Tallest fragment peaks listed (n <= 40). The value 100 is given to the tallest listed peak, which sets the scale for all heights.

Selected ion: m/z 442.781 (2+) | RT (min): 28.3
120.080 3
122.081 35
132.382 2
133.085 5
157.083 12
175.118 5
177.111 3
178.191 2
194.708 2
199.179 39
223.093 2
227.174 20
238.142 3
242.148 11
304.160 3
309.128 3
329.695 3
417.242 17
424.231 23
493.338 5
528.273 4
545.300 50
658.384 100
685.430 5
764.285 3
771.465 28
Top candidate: LLIQLER - high, 99%
Modifications: none
Bonds covered: 6 of 6
From protein: Ankyrin repeat-containing protein (SS50377_16537, V6LG54)
Residues: 53-59
Protein's organism: Spironucleus salmonicida
Observed mass: 883.547 Da
Fragment ions:
120.080 3 unknown
122.081 35 unknown
132.382 2 unknown
133.085 5 unknown
157.083 12 unknown
175.118 5 y1+
177.111 3 unknown
178.191 2 unknown
194.708 2 unknown
199.179 39 a2+
223.093 2 unknown
227.174 20 b2+
238.142 3 unknown
242.148 11 IQ internal
304.160 3 y2+
309.128 3 unknown
329.695 3 y5++
417.242 17 y3+
424.231 23 unknown
493.338 5 unknown
528.273 4 y4-NH3+
545.300 50 y4+
658.384 100 y5+
685.430 5 unknown
764.285 3 unknown
771.465 28 y6+

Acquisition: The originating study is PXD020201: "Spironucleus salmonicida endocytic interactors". Taxonomy: Spironucleus salmonicida. Conditions of this sample: extract: native anti-HA co-immunoprecipitation eluate. The protease used was trypsin. The mass spectrometer used for acquisition was Orbitrap Fusion Lumos.